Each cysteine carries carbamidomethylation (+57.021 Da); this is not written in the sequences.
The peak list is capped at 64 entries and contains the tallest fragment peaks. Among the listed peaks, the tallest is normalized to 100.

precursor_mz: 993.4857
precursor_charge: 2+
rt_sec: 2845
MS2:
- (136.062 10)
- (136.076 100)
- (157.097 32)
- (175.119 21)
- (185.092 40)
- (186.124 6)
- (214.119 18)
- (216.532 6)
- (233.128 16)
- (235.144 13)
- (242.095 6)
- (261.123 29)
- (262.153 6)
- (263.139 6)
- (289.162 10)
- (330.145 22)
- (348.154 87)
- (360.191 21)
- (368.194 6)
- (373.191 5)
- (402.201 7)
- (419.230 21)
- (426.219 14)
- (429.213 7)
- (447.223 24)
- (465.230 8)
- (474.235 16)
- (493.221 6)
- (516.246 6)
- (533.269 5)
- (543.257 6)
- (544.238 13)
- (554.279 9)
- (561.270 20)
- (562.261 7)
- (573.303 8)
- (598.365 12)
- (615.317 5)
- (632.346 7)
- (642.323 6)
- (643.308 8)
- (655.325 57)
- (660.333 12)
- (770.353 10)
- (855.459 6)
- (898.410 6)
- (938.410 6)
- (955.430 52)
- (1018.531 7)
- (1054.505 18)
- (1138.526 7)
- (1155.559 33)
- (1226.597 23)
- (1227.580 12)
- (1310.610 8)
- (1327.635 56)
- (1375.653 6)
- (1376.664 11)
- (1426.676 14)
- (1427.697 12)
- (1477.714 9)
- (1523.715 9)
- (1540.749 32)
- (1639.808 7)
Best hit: QMLHTGYHYQEGPVAVR
Probability correct: 90%
Chemical formula: C88H132N26O25S
Theoretical neutral mass: 1984.9578 Da
Matched intensity: 17%
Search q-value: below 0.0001
From protein: 1-deoxy-D-xylulose-5-phosphate synthase (dxs, B4EU31)
Location: 459-475
Taxon: Proteus mirabilis
Measured neutral mass: 1984.957 Da
Stretches of unproven order: Q1-L3, H4-T5, G6-H8, Q10-E11, G12-V16
Fragment assignments: 136.08 is immonium Y | 175.12 is y1 | 242.10 is b2-H2O | 373.19 is b3 | 419.23 is y8-H2O++ | 493.22 is b4-NH3 | 598.37 is y6 | 855.46 is y8 | 1018.53 is y9 | 1375.65 is y12

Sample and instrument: The study's record names Candida albicans and Proteus mirabilis HI4320. The sample: strain: HI4320; medium: KBM cell culture medium; treatment: none (unconditioned medium); time: 5 h. Cleaved with trypsin. Tandem mass spectra were obtained on Q Exactive HF.